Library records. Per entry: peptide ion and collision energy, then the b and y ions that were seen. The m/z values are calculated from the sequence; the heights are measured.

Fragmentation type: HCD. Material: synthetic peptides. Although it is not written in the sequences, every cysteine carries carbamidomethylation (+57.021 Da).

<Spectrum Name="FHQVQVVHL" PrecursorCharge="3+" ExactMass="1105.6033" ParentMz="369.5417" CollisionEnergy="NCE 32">
<mz_values>640.320 595.356 512.262 467.298 413.193 368.229 285.135 269.161 256.634 234.152 207.100 132.102</mz_values>
<intensity_values>25 10 128 119 828 198 999 899 15 17 10 17</intensity_values>
<annotation>"b5" "y5" "b4" "y4" "b3" "y3" "b2" "y2" "b4(2+)" "y4(2+)" "b3(2+)" "y1"</annotation>
</Spectrum>

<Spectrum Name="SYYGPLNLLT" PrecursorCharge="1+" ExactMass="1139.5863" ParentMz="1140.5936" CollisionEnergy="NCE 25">
<mz_values>1021.535 908.451 795.367 727.435 681.324 670.413 568.240 471.187 460.277 414.166</mz_values>
<intensity_values>457 999 200 429 159 323 24 44 28 15</intensity_values>
<annotation>"b9" "b8" "b7" "y7" "b6" "y6" "b5" "b4" "y4" "b3"</annotation>
</Spectrum>

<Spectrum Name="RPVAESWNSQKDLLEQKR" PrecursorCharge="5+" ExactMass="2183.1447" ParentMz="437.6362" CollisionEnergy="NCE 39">
<mz_values>1358.739 1244.696 1157.664 1029.605 901.510 816.429 786.483 679.873 673.399 640.341 622.852 579.336 560.315 553.309 515.306 451.259 431.272 424.267 415.570 393.745 353.230 337.203 303.214 254.161 216.140 177.118 175.119</mz_values>
<intensity_values>9 17 19 124 304 12 244 64 309 30 73 14 512 138 67 29 307 587 9 28 999 70 110 837 15 6 628</intensity_values>
<annotation>"y11" "y10" "y9" "y8" "y7" "y13(2+)" "y6" "y11(2+)" "y5" "b6" "y10(2+)" "y9(2+)" "y4" "b5" "y8(2+)" "y7(2+)" "y3" "b4" "y10(3+)" "y6(2+)" "b3" "y5(2+)" "y2" "b2" "y3(2+)" "b3(2+)" "y1"</annotation>
</Spectrum>

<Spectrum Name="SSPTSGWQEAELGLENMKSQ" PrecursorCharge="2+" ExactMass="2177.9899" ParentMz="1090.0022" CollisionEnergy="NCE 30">
<mz_values>1907.880 1806.833 1719.801 1662.779 1572.718 1476.700 1443.675 1348.641 1273.570 1219.599 1160.485 1148.562 1031.443 1019.519 1002.970 960.406 906.435 849.413 831.363 736.329 703.305 607.287 517.225 493.244 460.204 373.172 362.203 272.124 234.108 175.071 147.076</mz_values>
<intensity_values>23 70 85 83 17 181 33 266 40 312 43 223 83 420 174 103 837 141 100 437 209 520 111 345 77 130 999 29 292 52 177</intensity_values>
<annotation>"y17" "y16" "y15" "y14" "b15" "y13" "b14" "y12" "b12" "y11" "b11" "y10" "b10" "y9" "y18(2+)" "b9" "y8" "y7" "b8" "y6" "b7" "y5" "b6" "y4" "b5" "b4" "y3" "b3" "y2" "b2" "y1"</annotation>
</Spectrum>

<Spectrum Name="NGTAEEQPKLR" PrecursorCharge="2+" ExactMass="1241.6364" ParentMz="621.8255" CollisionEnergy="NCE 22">
<mz_values>1068.532 970.532 899.495 770.452 730.300 641.409 602.242 564.804 536.293 513.351 485.769 473.199 416.298 273.119 175.119</mz_values>
<intensity_values>252 999 866 746 455 517 267 442 567 953 321 257 72 380 278</intensity_values>
<annotation>"b10" "y8" "y7" "y6" "b7" "y5" "b6" "y10(2+)" "y9(2+)" "y4" "y8(2+)" "b5" "y3" "b3" "y1"</annotation>
</Spectrum>

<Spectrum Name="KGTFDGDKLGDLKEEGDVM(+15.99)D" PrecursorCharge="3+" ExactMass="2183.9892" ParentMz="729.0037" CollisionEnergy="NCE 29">
<mz_values>1134.543 1026.483 952.965 903.431 849.410 845.918 817.407 752.886 721.315 688.364 624.317 567.775 552.197 549.267 510.261 481.751 434.240 380.149 287.171 281.080 186.124 134.045</mz_values>
<intensity_values>91 99 910 939 200 159 214 229 202 163 109 255 71 428 109 164 105 176 55 999 109 137</intensity_values>
<annotation>"b11" "b19(2+)" "b18(2+)" "b17(2+)" "b8" "b16(2+)" "b15(2+)" "b14(2+)" "b7" "b13(2+)" "b12(2+)" "b11(2+)" "y5" "b5" "b10(2+)" "b9(2+)" "b4" "y3" "b3" "y2" "b2" "y1"</annotation>
</Spectrum>

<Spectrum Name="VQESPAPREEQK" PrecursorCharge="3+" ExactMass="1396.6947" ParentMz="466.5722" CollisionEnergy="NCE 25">
<mz_values>1041.532 954.500 857.448 786.410 649.820 585.791 562.273 521.270 477.754 444.209 429.227 404.214 393.709 357.177 275.171 228.134 147.113</mz_values>
<intensity_values>9 34 7 35 317 999 7 236 233 8 9 4 11 31 41 227 26</intensity_values>
<annotation>"y9" "y8" "y7" "y6" "y11(2+)" "y10(2+)" "b10(2+)" "y9(2+)" "y8(2+)" "b4" "y7(2+)" "y3" "y6(2+)" "b3" "y2" "b2" "y1"</annotation>
</Spectrum>

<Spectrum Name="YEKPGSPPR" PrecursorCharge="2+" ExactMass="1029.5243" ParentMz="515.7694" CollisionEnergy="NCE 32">
<mz_values>867.468 738.426 662.314 610.331 575.282 518.261 513.278 456.257 434.238 421.208 369.716 369.224 305.669 293.113 272.172 175.119</mz_values>
<intensity_values>16 89 4 999 3 5 69 15 13 10 175 43 43 55 3 14</intensity_values>
<annotation>"y8" "y7" "b6" "y6" "b5" "b4" "y5" "y4" "y8(2+)" "b3" "y7(2+)" "y3" "y6(2+)" "b2" "y2" "y1"</annotation>
</Spectrum>